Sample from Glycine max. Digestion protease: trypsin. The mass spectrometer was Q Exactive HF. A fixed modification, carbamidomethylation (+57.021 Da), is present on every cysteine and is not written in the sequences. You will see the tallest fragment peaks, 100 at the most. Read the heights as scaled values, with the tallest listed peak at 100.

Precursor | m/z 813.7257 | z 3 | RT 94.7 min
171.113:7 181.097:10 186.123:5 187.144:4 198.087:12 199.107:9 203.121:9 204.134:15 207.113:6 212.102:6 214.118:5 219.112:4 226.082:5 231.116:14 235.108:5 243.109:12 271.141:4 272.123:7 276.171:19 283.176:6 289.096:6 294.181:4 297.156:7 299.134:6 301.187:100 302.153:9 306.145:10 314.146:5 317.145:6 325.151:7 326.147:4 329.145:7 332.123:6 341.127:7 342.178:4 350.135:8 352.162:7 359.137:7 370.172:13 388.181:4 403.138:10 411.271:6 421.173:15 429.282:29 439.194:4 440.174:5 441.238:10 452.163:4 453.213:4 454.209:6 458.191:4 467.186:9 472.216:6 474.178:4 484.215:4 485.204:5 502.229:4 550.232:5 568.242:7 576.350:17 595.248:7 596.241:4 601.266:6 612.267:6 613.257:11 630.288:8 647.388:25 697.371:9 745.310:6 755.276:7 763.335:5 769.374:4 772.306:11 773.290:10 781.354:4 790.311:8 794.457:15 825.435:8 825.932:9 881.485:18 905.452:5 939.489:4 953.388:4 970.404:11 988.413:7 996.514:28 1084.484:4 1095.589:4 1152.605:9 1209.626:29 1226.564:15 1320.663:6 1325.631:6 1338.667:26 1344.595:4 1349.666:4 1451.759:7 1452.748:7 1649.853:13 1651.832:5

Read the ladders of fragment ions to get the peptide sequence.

With a charge of 3+, the precursor at m/z 813.7257 amounts to 2438.155 Da as a neutral molecule.

Here is the y series, read from the C-terminus and starting from water plus a proton (19.018):
y2 204.134: +185.116 = possibly G + K
y3 301.187: +97.053 = P
y4 429.282: +128.095 = K
y5 576.350: +147.068 = F
y6 647.388: +71.038 = A
y7 794.457: +147.069 = F
y8 881.485: +87.028 = S
y9 996.514: +115.029 = D
y10 1095.589: +99.075 = V
y11 1152.605: +57.016 = G
y12 1209.626: +57.021 = G
y13 1338.667: +129.041 = E
y14 1451.759: +113.092 = L/I
y16 1649.853: +198.094 = possibly P + T
How far from the last y ion to MH+? 789.31 = residues not identified by this step

Beginning at a proton (1.007), read the b ions from the N-terminus:
b? 317.145: +316.138 = possibly C(+57.02) + R
b? 388.181: +71.036 = A
b? 502.229: +114.048 = N
b? 630.288: +128.059 = Q
b? 790.311: +160.023 = C(+57.02)
b? 988.413: +198.102 = possibly P + T
b? 1344.595: +356.182 = residues not identified by this step

So far the sequence reads <gap 316.138>ANQC<gap 198.102>LEGGVDSFAFKP<gap 185.116>, with masses in place of the unread parts. Any L could be I.

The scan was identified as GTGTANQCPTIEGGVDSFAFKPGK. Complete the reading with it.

GTGT weighs 316.138, for the gap of 316.138.
PT weighs 198.100, for the gap of 198.102.
GK weighs 185.116, for the gap of 185.116.
Whole peptide: calculated 2438.154 Da, measured 2438.155.

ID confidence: near certain, 99%
Assignments:
ion	m/z
y3	301.187
y4	429.282
y12	1209.626
y9	996.514
y13	1338.667
y6	647.388
internal FK	276.171
y8	881.485
y5	576.350
y2	204.134
internal DSFA	421.173
y7	794.457
b5-H2O	370.172
y16	1649.853
internal NQ	243.109
b3-H2O	198.087
b10-H2O	970.404
b7-NH3	613.257
b8-H2O	772.306
internal SFA	306.145
b8-NH3	773.290
internal NQC	403.138
internal PTIE	441.238
internal PT-H2O	181.097
internal PT	199.107
y16^2 isotope	825.932
y11	1152.605
b8	790.311
y16^2	825.435
internal DSF	350.135
b7	630.288
internal CPT-H2O	341.127
internal PT-CO	171.113
internal GVD	272.123
internal CPT	359.137
internal GGVD	329.145
b10	988.413
y14	1451.759
y3-H2O	283.176
y13-H2O	1320.663
internal SF-CO	207.113
internal DSF-H2O	332.123
b4	317.145
b7-H2O	612.267
y4-H2O	411.271
b4-H2O	299.134
internal QC	289.096
internal SF	235.108
y17^2	905.452
b6-NH3	485.204
y2-H2O	186.123
internal GGV	214.118
internal ANQ	314.146
b6-H2O	484.215
b11-NH3	1084.484
internal ANQC	474.178
b5	388.181
b6	502.229
internal SFAF	453.213
y10	1095.589
b14	1344.595
internal FA	219.112
Probable second peptide in the scan: VMAVGDDIEPYYVR/2 at m/z 813.89, with b2 231.116, b3 302.153, y5 697.371, y7 939.489, y10 1226.564, y11 1325.631